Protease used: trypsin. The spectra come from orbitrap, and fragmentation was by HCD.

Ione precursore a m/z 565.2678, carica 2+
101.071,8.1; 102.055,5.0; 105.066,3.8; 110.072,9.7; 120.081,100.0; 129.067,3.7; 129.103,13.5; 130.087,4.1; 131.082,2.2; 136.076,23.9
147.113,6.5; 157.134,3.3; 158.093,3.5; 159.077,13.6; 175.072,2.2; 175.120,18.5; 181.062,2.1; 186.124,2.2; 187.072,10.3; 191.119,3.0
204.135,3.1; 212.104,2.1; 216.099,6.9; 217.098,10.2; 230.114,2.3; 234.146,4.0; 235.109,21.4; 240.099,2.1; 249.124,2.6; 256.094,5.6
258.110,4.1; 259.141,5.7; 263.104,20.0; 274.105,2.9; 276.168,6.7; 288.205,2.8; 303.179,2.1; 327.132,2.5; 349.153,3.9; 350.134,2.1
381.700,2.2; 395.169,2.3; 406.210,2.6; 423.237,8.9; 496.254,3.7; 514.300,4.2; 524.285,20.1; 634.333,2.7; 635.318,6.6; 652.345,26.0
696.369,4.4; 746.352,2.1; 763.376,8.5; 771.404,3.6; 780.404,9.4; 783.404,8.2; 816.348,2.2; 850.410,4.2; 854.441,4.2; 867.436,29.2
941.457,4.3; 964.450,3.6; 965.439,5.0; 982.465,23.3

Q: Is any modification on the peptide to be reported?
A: No modification to report.

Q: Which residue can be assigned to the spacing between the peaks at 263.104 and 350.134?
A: Observed difference: 87.030. Matching residue: serine (S). Residue mass: 87.032.

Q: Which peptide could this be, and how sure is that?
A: FDSQQTFTR
Probability correct: 99%
Alternatives: none

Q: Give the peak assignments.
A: 120.081 (immonium F) | 867.436 (y7) | 652.345 (y5) | 982.465 (y8) | 235.109 (a2) | 524.285 (y4) | 263.104 (b2) | 175.120 (y1) | 780.404 (y6) | 423.237 (y3) | 763.376 (y6-NH3) | 101.071 (immonium Q) | 216.099 (int SQ) | 276.168 (y2) | 635.318 (y5-NH3) | 259.141 (y2-NH3) | 965.439 (y8-NH3) | 850.410 (y7-NH3) | 964.450 (y8-H2O) | 158.093 (y1-NH3) | 634.333 (y5-H2O) | 249.124 (int TF) | 406.210 (y3-NH3) | 230.114 (int QT) | 381.700 (y6-H2O(2+)) | 212.104 (int QT-H2O) | 350.134 (b3)

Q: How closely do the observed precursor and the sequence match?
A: Computed m/z 565.2673, giving +0.9 ppm error.

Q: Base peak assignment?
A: mz=120.081; ion=immonium F; description=the immonium ion of phenylalanine

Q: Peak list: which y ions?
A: y1, y2, y3, y4, y5, y6, y7 and y8.